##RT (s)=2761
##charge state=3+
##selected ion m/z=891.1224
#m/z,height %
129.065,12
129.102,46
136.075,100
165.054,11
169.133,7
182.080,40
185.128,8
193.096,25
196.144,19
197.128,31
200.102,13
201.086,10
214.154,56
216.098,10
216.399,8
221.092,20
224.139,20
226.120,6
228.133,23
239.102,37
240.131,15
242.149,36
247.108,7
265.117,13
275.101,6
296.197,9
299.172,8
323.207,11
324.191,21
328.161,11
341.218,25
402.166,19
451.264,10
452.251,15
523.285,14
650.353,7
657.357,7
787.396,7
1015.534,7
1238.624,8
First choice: QLVQAQKSASVDEKTKSQLAEYGY - toss-up
Observed mass: 2670.345 Da
Peak assignments: 182.080 = y1+, 239.102 = y2+, 402.166 = y3+, 242.149 = b2+, 341.218 = b3+, 221.092 = y2-H2O+, 224.139 = b2-H2O+, 323.207 = b3-H2O+, 324.191 = b3-NH3+, 451.264 = b4-H2O+, 452.251 = b4-NH3+, 523.285 = b5-NH3+, 650.353 = b6-H2O+, 1238.624 = b12-NH3+, 214.154 = a2+, 185.128 = internal LA, 200.102 = internal QA, 201.086 = internal AE, 216.098 = internal SQ, 228.133 = internal VQ, 299.172 = internal VQA, 328.161 = internal QAQ, 136.075 = imm(Y)

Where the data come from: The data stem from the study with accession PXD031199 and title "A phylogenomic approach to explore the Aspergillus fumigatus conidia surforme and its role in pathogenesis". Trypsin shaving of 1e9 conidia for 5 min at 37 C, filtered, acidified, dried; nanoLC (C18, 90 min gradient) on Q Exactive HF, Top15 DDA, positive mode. Recorded for this sample: material: conidial surface peptides (trypsin shaving); medium: potato dextrose agar. Protein digestion was performed with trypsin. The instrument in this experiment was Q Exactive HF.